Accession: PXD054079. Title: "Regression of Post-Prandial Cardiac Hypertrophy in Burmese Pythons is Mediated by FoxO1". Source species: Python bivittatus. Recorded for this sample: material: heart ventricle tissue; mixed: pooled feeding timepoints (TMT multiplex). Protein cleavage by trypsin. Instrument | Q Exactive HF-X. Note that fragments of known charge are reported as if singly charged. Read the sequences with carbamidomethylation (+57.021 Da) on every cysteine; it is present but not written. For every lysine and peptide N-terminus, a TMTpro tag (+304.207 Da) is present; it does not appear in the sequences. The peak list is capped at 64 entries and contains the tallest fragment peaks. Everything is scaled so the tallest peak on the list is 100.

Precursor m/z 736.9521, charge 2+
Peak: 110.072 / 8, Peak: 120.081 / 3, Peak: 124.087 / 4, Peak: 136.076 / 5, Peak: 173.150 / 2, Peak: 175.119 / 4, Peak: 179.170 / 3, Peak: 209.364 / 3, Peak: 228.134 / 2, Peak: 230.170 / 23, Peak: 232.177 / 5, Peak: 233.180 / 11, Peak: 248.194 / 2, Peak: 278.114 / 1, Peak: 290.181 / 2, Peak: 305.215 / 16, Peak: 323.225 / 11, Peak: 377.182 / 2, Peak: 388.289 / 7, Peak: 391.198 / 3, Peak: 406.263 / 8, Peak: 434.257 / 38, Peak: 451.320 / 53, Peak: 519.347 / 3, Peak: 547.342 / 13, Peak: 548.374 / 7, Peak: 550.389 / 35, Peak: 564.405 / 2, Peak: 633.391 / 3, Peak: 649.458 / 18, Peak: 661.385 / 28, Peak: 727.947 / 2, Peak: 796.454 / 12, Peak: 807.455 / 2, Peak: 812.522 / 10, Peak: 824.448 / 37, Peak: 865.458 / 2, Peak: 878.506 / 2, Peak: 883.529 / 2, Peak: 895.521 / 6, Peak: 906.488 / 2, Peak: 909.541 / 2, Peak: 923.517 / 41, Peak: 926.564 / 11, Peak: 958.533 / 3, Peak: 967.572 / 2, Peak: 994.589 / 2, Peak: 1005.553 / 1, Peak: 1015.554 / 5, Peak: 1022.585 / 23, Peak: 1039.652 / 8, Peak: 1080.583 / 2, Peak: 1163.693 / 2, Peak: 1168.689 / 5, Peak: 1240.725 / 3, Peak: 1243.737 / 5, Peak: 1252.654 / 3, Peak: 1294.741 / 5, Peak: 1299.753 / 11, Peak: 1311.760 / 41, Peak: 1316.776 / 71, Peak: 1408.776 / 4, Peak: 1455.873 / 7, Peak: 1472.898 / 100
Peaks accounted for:
* 451.320 = y_1 +K
* 550.389 = y_2 +V
* 649.458 = y_3 +V
* 812.522 = y_4 +Y
* 926.564 = y_5 +N
* 1039.652 = y_6 +L
* 434.257 = b_1 +E
* 547.342 = b_2 +L
* 661.385 = b_3 +N
* 824.448 = b_4 +Y
* 923.517 = b_5 +V
* 1022.585 = b_6 +V
* 909.541 = y_5-NH3
* 906.488 = b_5-NH3
* 1005.553 = b_6-NH3
* 406.263 = a_1
* 519.347 = a_2
* 633.391 = a_3
* 796.454 = a_4
* 895.521 = a_5
* 994.589 = a_6
* 727.947 = parent-H2O++
* 1472.898 = parent
* 228.134 = internal-LN
* 278.114 = internal-NY
* 377.182 = internal-NYV
* 391.198 = internal-LNY
* 136.076 = imm Y
* 305.215 = cleaved tag
Putative peptide: ELNYVVK
Match confidence: high, 99%
Chemical formula: C56[13C]14H115N11[15N]4O18
Precursor mass error: +0.1 ppm
Backbone bonds with an ion: 6 of 6
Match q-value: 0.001
From protein: Bis(5'-nucleosyl)-tetraphosphatase [asymmetrical] (NUDT2, A0A9F5MZH5)
Order taken from the database: none